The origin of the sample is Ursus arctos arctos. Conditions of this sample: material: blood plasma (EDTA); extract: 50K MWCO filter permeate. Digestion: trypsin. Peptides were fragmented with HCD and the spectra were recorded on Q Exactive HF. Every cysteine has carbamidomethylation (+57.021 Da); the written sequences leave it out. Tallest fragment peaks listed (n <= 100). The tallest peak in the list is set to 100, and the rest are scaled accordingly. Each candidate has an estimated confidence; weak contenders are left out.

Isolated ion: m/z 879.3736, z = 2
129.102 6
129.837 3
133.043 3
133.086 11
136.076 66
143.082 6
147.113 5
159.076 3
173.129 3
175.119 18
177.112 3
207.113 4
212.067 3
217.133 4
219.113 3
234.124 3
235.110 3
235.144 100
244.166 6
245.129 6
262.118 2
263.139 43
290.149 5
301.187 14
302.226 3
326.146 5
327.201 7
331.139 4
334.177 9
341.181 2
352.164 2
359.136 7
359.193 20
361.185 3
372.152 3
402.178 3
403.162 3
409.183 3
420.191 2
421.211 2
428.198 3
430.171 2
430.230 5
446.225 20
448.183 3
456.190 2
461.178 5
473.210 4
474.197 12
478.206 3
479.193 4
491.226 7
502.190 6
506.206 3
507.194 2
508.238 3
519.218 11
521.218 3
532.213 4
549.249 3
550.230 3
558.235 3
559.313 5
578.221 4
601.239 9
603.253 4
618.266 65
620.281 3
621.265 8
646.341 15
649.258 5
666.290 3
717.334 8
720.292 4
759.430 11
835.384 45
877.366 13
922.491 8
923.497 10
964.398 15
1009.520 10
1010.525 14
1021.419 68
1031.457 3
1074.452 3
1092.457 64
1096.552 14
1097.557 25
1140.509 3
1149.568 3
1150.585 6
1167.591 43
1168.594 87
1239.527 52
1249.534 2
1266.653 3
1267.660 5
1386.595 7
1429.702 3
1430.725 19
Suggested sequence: AAS(fo)NFFAGSCVPCADR 85%
Intensity explained: 32%
Cleavages seen: 13 of 15
Precursor neutral mass: 1756.733 Da
Residues whose order the peaks leave open: S3-N4
Annotated peaks: C(cam) immonium 133.043 | b2 143.082 | y1 175.119 | y2 290.149 | y3 361.185 | b4 372.152 | int. VPCA 428.198 | int. AS(fo)NF 448.183 | a5 491.226 | b5-NH3 502.190 | b5 519.218 | y4 521.218 | y5-NH3 601.239 | y5 618.266 | b6-NH3 649.258 | b6 666.290 | y6 717.334 | y7 877.366 | y8 964.398 | y9 1021.419 | y10-H2O 1074.452 | y10 1092.457 | y11 1239.527 | y12 1386.595